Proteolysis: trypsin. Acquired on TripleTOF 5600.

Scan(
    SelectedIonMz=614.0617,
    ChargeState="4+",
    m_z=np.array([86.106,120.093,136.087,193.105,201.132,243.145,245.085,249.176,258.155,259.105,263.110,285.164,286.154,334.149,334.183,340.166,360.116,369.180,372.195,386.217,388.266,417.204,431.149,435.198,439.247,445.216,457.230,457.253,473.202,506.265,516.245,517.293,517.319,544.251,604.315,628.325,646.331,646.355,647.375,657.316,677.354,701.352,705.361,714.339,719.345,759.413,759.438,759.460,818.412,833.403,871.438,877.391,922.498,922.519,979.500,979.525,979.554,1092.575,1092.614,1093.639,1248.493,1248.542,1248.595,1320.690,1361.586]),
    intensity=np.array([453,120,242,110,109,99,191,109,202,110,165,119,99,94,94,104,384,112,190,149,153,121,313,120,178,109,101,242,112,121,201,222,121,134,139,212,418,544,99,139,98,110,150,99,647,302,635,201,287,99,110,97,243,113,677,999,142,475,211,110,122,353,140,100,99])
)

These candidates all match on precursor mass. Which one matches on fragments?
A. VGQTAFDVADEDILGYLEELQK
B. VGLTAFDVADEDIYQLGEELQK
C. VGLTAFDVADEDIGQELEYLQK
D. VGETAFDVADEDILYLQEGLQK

The answer is A, VGQTAFDVADEDILGYLEELQK. Matched ions (b and y): 11 for A, 2 for B, 1 for C and 0 for D.

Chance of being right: 99%
Peak annotations: 517.293 y4 | 646.331 y5 | 759.413 y6 | 922.498 y7 | 979.500 y8 | 1092.575 y9 | 1320.690 y11 | 457.230 b5 | 604.315 b6 | 719.345 b7 | 818.412 b8 | 1248.542 b12 | 1361.586 b13 | 628.325 y5-H2O | 369.180 b4-NH3 | 871.438 b9-H2O